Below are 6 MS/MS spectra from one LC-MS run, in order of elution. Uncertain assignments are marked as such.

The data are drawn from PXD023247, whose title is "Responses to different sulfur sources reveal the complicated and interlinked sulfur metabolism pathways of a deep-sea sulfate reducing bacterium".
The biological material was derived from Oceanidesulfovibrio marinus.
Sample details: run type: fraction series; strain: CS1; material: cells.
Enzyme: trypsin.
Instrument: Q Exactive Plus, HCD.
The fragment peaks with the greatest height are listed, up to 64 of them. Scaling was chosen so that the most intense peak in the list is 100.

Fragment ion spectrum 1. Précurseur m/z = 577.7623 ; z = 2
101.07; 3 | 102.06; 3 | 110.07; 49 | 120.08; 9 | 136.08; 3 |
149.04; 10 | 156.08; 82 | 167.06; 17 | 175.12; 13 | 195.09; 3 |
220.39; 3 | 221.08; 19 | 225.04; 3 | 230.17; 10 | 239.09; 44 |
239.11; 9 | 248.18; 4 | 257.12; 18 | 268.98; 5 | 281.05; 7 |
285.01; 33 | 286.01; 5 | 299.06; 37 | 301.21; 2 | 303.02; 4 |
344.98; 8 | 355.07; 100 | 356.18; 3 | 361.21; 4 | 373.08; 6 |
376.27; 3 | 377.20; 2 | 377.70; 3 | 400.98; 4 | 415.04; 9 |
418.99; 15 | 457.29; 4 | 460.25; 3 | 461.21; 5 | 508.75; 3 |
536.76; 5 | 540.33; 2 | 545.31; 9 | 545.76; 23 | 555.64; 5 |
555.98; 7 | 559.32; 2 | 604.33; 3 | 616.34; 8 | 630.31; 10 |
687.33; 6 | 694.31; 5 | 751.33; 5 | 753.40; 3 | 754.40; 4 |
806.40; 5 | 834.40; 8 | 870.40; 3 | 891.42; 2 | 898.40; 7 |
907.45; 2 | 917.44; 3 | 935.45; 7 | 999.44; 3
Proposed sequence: [TMT6plex]-MM[Oxidation]ADGFTH
Match confidence: 55%
Also possible: [TMT6plex]-M[Oxidation]MADGFTH 40%
Explained peaks for the leading candidate:
101.07; 3 [?] | 102.06; 3 [?] | 110.07; 49 [immonium H] | 120.08; 9 [immonium F] | 136.08; 3 [?] |
149.04; 10 [?] | 156.08; 82 [y1] | 167.06; 17 [?] | 175.12; 13 [?] | 195.09; 3 [?] |
220.39; 3 [?] | 221.08; 19 [?] | 225.04; 3 [?] | 230.17; 10 [tag ion] | 239.09; 44 [?] |
239.11; 9 [y2-H2O] | 248.18; 4 [?] | 257.12; 18 [y2] | 268.98; 5 [?] | 281.05; 7 [?] |
285.01; 33 [?] | 286.01; 5 [?] | 299.06; 37 [?] | 301.21; 2 [?] | 303.02; 4 [?] |
344.98; 8 [?] | 355.07; 100 [?] | 356.18; 3 [?] | 361.21; 4 [b1] | 373.08; 6 [?] |
376.27; 3 [?] | 377.20; 2 [?] | 377.70; 3 [?] | 400.98; 4 [?] | 415.04; 9 [?] |
418.99; 15 [?] | 457.29; 4 [?] | 460.25; 3 [?] | 461.21; 5 [y4] | 508.75; 3 [?] |
536.76; 5 [?] | 540.33; 2 [?] | 545.31; 9 [?] | 545.76; 23 [precursor-CH4SO++] | 555.64; 5 [?] |
555.98; 7 [?] | 559.32; 2 [?] | 604.33; 3 [?] | 616.34; 8 [?] | 630.31; 10 [b4-CH4SO] |
687.33; 6 [b5-CH4SO] | 694.31; 5 [b4] | 751.33; 5 [b5] | 753.40; 3 [?] | 754.40; 4 [?] |
806.40; 5 [?] | 834.40; 8 [b6-CH4SO] | 870.40; 3 [a6] | 891.42; 2 [?] | 898.40; 7 [b6] |
907.45; 2 [?] | 917.44; 3 [?] | 935.45; 7 [b7-CH4SO] | 999.44; 3 [b7]

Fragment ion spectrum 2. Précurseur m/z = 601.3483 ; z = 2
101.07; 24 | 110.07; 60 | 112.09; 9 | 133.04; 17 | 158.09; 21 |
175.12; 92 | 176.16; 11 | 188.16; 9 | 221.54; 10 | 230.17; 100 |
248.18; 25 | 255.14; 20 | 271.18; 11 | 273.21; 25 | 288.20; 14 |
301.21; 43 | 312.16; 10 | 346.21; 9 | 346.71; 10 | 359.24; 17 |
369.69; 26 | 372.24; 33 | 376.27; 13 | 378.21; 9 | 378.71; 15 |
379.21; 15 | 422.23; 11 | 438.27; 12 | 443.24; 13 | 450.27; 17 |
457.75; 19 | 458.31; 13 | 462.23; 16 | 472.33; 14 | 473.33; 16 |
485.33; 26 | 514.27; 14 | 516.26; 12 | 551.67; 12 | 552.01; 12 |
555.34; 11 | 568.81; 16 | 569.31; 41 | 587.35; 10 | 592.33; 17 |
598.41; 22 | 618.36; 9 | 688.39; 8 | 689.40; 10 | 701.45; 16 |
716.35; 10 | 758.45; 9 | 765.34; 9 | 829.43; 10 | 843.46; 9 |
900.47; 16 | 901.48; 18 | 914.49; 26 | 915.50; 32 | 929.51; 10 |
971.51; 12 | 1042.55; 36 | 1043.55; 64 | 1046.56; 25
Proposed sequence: [TMT6plex]-AAILC[Carbamidomethyl]NGPR isolated at M+1
Match confidence: 90%
Also possible: n/a
Share of listed intensity explained: 40%
Cleavages seen: 7 of 8
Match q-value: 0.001
From protein: PEP-CTERM-box response regulator transcription factor (prsR, A0A6P1ZAB5)
Location: 377-385
Residues the ladder does not order: N6-G7
Explained peaks:
101.07; 24 [?] | 110.07; 60 [?] | 112.09; 9 [immonium R-NH3] | 133.04; 17 [immonium C(cam)] | 158.09; 21 [y1-NH3] |
175.12; 92 [y1] | 176.16; 11 [?] | 188.16; 9 [?] | 221.54; 10 [?] | 230.17; 100 [tag ion] |
248.18; 25 [?] | 255.14; 20 [y2-NH3] | 271.18; 11 [?] | 273.21; 25 [a1] | 288.20; 14 [?] |
301.21; 43 [b1] | 312.16; 10 [y3-NH3] | 346.21; 9 [?] | 346.71; 10 [?] | 359.24; 17 [?] |
369.69; 26 [?] | 372.24; 33 [b2] | 376.27; 13 [?] | 378.21; 9 [?] | 378.71; 15 [?] |
379.21; 15 [?] | 422.23; 11 [?] | 438.27; 12 [?] | 443.24; 13 [y4] | 450.27; 17 [?] |
457.75; 19 [?] | 458.31; 13 [?] | 462.23; 16 [?] | 472.33; 14 [?] | 473.33; 16 [?] |
485.33; 26 [b3] | 514.27; 14 [?] | 516.26; 12 [?] | 551.67; 12 [?] | 552.01; 12 [?] |
555.34; 11 [?] | 568.81; 16 [?] | 569.31; 41 [?] | 587.35; 10 [?] | 592.33; 17 [precursor-NH3++] |
598.41; 22 [b4] | 618.36; 9 [?] | 688.39; 8 [?] | 689.40; 10 [?] | 701.45; 16 [?] |
716.35; 10 [y6] | 758.45; 9 [b5] | 765.34; 9 [?] | 829.43; 10 [y7] | 843.46; 9 [?] |
900.47; 16 [y8] | 901.48; 18 [y8 13C] | 914.49; 26 [?] | 915.50; 32 [?] | 929.51; 10 [b7] |
971.51; 12 [?] | 1042.55; 36 [?] | 1043.55; 64 [?] | 1046.56; 25 [?]

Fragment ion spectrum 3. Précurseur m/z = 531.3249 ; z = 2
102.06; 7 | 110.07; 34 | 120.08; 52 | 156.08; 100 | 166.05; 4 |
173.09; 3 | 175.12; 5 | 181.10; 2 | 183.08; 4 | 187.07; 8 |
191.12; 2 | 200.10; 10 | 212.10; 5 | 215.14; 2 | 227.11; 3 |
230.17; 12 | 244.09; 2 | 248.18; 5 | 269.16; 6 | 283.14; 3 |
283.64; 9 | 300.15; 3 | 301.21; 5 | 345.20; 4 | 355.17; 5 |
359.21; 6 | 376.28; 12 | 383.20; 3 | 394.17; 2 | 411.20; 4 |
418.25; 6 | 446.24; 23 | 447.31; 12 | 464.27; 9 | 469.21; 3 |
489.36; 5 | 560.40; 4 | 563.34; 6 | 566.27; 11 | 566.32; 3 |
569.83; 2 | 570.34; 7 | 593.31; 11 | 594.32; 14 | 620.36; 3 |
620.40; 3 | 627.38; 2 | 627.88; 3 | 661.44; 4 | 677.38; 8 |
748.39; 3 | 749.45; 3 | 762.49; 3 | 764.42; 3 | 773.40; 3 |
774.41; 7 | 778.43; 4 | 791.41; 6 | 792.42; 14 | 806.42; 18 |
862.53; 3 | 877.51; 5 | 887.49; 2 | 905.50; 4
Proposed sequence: DALTTIAK[TMT6plex]
Match confidence: 85%
Also possible: n/a
Share of listed intensity explained: 11%
Cleavages seen: 6 of 7
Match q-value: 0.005
From protein: Tungsten ABC transporter substrate-binding protein (DQK91_04890, A0A6P1ZKL6)
Location: 126-133
Residues the ladder does not order: D1-A2
Explained peaks:
102.06; 7 [?] | 110.07; 34 [?] | 120.08; 52 [?] | 156.08; 100 [?] | 166.05; 4 [?] |
173.09; 3 [?] | 175.12; 5 [?] | 181.10; 2 [?] | 183.08; 4 [?] | 187.07; 8 [b2] |
191.12; 2 [?] | 200.10; 10 [?] | 212.10; 5 [?] | 215.14; 2 [?] | 227.11; 3 [?] |
230.17; 12 [tag ion] | 244.09; 2 [?] | 248.18; 5 [?] | 269.16; 6 [?] | 283.14; 3 [?] |
283.64; 9 [?] | 300.15; 3 [b3] | 301.21; 5 [?] | 345.20; 4 [?] | 355.17; 5 [?] |
359.21; 6 [?] | 376.28; 12 [y1] | 383.20; 3 [?] | 394.17; 2 [?] | 411.20; 4 [?] |
418.25; 6 [?] | 446.24; 23 [?] | 447.31; 12 [y2] | 464.27; 9 [?] | 469.21; 3 [?] |
489.36; 5 [?] | 560.40; 4 [y3] | 563.34; 6 [?] | 566.27; 11 [?] | 566.32; 3 [?] |
569.83; 2 [?] | 570.34; 7 [?] | 593.31; 11 [?] | 594.32; 14 [?] | 620.36; 3 [?] |
620.40; 3 [?] | 627.38; 2 [?] | 627.88; 3 [?] | 661.44; 4 [y4] | 677.38; 8 [?] |
748.39; 3 [?] | 749.45; 3 [?] | 762.49; 3 [y5] | 764.42; 3 [?] | 773.40; 3 [?] |
774.41; 7 [?] | 778.43; 4 [?] | 791.41; 6 [?] | 792.42; 14 [?] | 806.42; 18 [?] |
862.53; 3 [?] | 877.51; 5 [?] | 887.49; 2 [?] | 905.50; 4 [?]

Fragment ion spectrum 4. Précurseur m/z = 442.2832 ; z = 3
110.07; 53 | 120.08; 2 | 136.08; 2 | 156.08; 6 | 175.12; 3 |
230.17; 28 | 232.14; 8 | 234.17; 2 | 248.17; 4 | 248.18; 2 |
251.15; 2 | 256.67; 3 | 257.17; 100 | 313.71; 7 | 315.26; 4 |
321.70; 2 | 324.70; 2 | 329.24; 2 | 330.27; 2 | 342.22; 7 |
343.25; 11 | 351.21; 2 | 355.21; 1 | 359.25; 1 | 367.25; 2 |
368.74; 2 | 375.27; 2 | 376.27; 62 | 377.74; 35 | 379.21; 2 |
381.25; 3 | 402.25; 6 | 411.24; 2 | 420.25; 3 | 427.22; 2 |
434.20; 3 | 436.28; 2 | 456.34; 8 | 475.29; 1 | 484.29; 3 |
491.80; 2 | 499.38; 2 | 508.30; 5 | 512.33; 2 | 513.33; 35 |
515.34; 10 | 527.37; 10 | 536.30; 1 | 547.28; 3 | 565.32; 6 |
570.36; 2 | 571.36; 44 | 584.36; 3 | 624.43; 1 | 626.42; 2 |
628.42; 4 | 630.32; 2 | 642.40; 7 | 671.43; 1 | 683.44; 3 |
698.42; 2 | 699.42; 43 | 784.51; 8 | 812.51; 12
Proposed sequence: [TMT6plex]-LLDAGLHK[TMT6plex]
Match confidence: 99%
Also possible: n/a
Share of listed intensity explained: 80%
Cleavages seen: 7 of 7
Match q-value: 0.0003
Residues the ladder does not order: none
Explained peaks:
110.07; 53 [immonium H] | 120.08; 2 [?] | 136.08; 2 [?] | 156.08; 6 [?] | 175.12; 3 [?] |
230.17; 28 [tag ion] | 232.14; 8 [?] | 234.17; 2 [?] | 248.17; 4 [?] | 248.18; 2 [?] |
251.15; 2 [int(LH)] | 256.67; 3 [?] | 257.17; 100 [y2++] | 313.71; 7 [y3++] | 315.26; 4 [a1] |
321.70; 2 [?] | 324.70; 2 [?] | 329.24; 2 [?] | 330.27; 2 [?] | 342.22; 7 [y4++] |
343.25; 11 [b1] | 351.21; 2 [?] | 355.21; 1 [?] | 359.25; 1 [y1-NH3] | 367.25; 2 [?] |
368.74; 2 [?] | 375.27; 2 [?] | 376.27; 62 [y1] | 377.74; 35 [y5++] | 379.21; 2 [int(AGLH)] |
381.25; 3 [?] | 402.25; 6 [?] | 411.24; 2 [?] | 420.25; 3 [?] | 427.22; 2 [?] |
434.20; 3 [?] | 436.28; 2 [precursor-H2O+++] | 456.34; 8 [b2] | 475.29; 1 [b7++] | 484.29; 3 [?] |
491.80; 2 [y7++] | 499.38; 2 [?] | 508.30; 5 [?] | 512.33; 2 [?] | 513.33; 35 [y2] |
515.34; 10 [?] | 527.37; 10 [?] | 536.30; 1 [?] | 547.28; 3 [?] | 565.32; 6 [?] |
570.36; 2 [?] | 571.36; 44 [b3] | 584.36; 3 [?] | 624.43; 1 [?] | 626.42; 2 [y3] |
628.42; 4 [?] | 630.32; 2 [?] | 642.40; 7 [b4] | 671.43; 1 [a5] | 683.44; 3 [y4] |
698.42; 2 [?] | 699.42; 43 [b5] | 784.51; 8 [a6] | 812.51; 12 [b6]

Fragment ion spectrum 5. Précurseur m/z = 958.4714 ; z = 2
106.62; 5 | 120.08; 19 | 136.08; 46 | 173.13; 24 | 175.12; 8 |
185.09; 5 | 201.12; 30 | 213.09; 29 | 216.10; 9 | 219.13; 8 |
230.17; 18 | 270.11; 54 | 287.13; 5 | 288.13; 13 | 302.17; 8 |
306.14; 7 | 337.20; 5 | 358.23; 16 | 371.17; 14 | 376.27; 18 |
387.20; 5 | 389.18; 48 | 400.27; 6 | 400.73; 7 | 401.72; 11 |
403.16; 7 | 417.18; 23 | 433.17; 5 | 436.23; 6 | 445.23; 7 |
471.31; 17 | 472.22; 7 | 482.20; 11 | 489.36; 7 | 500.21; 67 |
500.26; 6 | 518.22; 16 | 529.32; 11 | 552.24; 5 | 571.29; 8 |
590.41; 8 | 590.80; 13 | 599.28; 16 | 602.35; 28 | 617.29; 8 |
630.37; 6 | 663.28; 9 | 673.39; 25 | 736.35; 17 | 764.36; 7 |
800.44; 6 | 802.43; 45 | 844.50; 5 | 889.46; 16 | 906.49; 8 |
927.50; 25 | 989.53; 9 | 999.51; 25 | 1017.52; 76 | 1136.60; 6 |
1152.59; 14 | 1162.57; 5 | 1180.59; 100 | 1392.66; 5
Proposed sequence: [TMT6plex]-QLMAESQYPDGFTVT
Match confidence: 99%
Also possible: n/a
Share of listed intensity explained: 67%
Cleavages seen: 10 of 14
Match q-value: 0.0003
From protein: ABC transporter substrate-binding protein (DQK91_19555, A0A6P1ZEQ2)
Location: 341-355
Cleavage: one end was not made by the enzyme
Residues the ladder does not order: P9-D10, G11-T13, V14-T15
Explained peaks:
106.62; 5 [?] | 120.08; 19 [immonium F] | 136.08; 46 [immonium Y] | 173.13; 24 [?] | 175.12; 8 [?] |
185.09; 5 [int(PD-CO)] | 201.12; 30 [y2-H2O] | 213.09; 29 [int(PD)] | 216.10; 9 [int(SQ)] | 219.13; 8 [y2] |
230.17; 18 [tag ion] | 270.11; 54 [int(PDG)] | 287.13; 5 [?] | 288.13; 13 [int(GFT-H2O)] | 302.17; 8 [y3-H2O] |
306.14; 7 [int(GFT)] | 337.20; 5 [?] | 358.23; 16 [b1] | 371.17; 14 [?] | 376.27; 18 [?] |
387.20; 5 [?] | 389.18; 48 [int(QYP)] | 400.27; 6 [?] | 400.73; 7 [?] | 401.72; 11 [?] |
403.16; 7 [?] | 417.18; 23 [int(PDGF)] | 433.17; 5 [int(YPDG)] | 436.23; 6 [?] | 445.23; 7 [?] |
471.31; 17 [b2] | 472.22; 7 [?] | 482.20; 11 [?] | 489.36; 7 [?] | 500.21; 67 [?] |
500.26; 6 [?] | 518.22; 16 [int(PDGFT)] | 529.32; 11 [?] | 552.24; 5 [?] | 571.29; 8 [?] |
590.41; 8 [?] | 590.80; 13 [?] | 599.28; 16 [?] | 602.35; 28 [b3] | 617.29; 8 [int(PDGFTV)] |
630.37; 6 [?] | 663.28; 9 [?] | 673.39; 25 [b4] | 736.35; 17 [y7] | 764.36; 7 [?] |
800.44; 6 [?] | 802.43; 45 [b5] | 844.50; 5 [?] | 889.46; 16 [b6] | 906.49; 8 [?] |
927.50; 25 [?] | 989.53; 9 [a7] | 999.51; 25 [b7-H2O] | 1017.52; 76 [b7] | 1136.60; 6 [?] |
1152.59; 14 [a8] | 1162.57; 5 [b8-H2O] | 1180.59; 100 [b8] | 1392.66; 5 [b10]

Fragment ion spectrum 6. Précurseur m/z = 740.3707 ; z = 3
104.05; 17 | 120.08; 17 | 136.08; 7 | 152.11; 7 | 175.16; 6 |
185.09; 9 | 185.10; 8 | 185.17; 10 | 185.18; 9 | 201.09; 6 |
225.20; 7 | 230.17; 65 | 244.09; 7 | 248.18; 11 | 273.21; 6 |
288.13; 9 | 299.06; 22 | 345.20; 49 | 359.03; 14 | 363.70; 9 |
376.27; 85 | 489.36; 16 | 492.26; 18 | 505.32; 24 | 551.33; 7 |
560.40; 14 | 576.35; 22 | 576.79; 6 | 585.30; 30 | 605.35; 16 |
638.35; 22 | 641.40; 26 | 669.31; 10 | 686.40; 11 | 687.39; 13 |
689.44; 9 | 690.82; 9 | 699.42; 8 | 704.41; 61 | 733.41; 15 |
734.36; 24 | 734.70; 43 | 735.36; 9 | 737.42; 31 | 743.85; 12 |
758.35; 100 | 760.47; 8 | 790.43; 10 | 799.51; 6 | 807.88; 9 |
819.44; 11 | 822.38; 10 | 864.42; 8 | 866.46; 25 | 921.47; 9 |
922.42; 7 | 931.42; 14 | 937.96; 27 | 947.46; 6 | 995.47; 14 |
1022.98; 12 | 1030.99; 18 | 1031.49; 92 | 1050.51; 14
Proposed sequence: no peptide assigned